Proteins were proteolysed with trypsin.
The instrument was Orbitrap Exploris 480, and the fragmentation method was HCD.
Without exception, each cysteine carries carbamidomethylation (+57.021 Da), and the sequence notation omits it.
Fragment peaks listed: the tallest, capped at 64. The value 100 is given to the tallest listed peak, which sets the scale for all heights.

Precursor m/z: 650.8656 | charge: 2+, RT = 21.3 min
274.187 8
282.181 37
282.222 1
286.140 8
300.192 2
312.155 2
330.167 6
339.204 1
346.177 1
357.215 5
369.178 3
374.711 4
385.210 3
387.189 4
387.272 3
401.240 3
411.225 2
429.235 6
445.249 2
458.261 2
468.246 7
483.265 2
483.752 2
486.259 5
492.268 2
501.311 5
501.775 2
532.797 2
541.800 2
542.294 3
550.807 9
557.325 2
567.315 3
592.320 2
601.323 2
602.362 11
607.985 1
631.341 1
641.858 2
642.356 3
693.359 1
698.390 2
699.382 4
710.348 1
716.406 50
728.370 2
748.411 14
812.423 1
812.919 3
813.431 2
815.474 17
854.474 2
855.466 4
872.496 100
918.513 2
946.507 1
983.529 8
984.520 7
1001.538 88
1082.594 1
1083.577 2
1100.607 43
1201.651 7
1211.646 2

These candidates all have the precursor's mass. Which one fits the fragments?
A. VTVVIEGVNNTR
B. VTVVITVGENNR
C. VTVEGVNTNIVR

Option C: VTVEGVNTNIVR. b and y ions matched in the spectrum: 6 for A, 6 for B and 14 for C.

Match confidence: very high
Peak assignments:
y2: 274.187
b3-H2O: 282.181
int(VEG): 286.140
b3: 300.192
int(TVE-H2O): 312.155
int(TVE): 330.167
int(VEGV): 385.210
int(TVEG): 387.189
y3: 387.272
a4: 401.240
b4-H2O: 411.225
b4: 429.235
a5: 458.261
b5-H2O: 468.246
b5: 486.259
y9-H2O 2+: 492.268
y4: 501.311
y10-H2O 2+: 541.800
y10-NH3 2+: 542.294
y10 2+: 550.807
b6-H2O: 567.315
y11-H2O 2+: 592.320
y5: 602.362
precursor-H2O 2+: 641.858
precursor-NH3 2+: 642.356
y6-H2O: 698.390
y6-NH3: 699.382
y6: 716.406
y7: 815.474
y8-NH3: 855.466
y8: 872.496
y9-H2O: 983.529
y9-NH3: 984.520
y9: 1001.538
y10-H2O: 1082.594
y10-NH3: 1083.577
y10: 1100.607
y11: 1201.651
Probable second peptide in the scan: VM[+15.9949]VVVSDTGQGIPPEHLR, charge 3, m/z 650.68; its peaks: b3 346.177, b4 445.249, y6 748.411, y8 918.513